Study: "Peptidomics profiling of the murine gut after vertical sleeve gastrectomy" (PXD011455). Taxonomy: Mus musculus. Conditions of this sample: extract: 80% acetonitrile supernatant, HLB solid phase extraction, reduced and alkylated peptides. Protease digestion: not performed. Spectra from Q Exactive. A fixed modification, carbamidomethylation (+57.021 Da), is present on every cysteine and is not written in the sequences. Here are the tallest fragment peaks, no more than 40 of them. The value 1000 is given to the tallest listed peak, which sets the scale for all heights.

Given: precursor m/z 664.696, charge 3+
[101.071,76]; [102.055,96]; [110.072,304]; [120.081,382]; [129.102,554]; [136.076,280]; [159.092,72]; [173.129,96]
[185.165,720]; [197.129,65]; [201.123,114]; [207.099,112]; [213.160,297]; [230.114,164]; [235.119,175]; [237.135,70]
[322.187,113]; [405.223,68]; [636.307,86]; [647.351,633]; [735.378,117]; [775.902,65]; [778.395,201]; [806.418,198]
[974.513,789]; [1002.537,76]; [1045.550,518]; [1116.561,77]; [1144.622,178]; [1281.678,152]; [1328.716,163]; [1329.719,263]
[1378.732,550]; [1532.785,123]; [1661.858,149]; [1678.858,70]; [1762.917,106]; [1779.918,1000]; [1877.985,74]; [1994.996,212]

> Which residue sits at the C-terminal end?
Residue: phenylalanine (F).

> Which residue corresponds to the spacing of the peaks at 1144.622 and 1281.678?
Observed 137.056, residue mass 137.059, matched to histidine (H).

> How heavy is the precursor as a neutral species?
(m/z − 1.00728) × 3 = 1991.066 Da.

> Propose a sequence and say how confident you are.
LVTQATPHVAPVMPLDRF
Confidence: 99%
Also possible: none

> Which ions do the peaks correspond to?
ion	m/z
Q immonium	101.07
H immonium	110.07
F immonium	120.08
internal VT-CO	173.13
a2+	185.17
internal PV	197.13
internal VT	201.12
b2+	213.16
internal TQ	230.11
internal PH	235.12
internal HV	237.14
y2+	322.19
internal PHVA	405.22
y5+	647.35
y6+	778.40
y8+	974.51
y9+	1045.55
y10+	1144.62
y11+	1281.68
b13-NH3+	1328.72
b13-NH3+ M+1	1329.72
y12+	1378.73
y15-NH3+	1661.86
y15+	1678.86
y16+	1779.92

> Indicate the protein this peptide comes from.
GPI inositol-deacylase (Pgap1, Q3UUQ7), residues 197 to 214.

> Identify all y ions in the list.
y2, y5, y6, y8, y9, y10, y11, y12, y15 and y16.

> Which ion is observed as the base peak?
The ion at m/z 1779.918 is y16+, corresponding to the last 16 residues (TQATPHVAPVMPLDRF), charge 1+.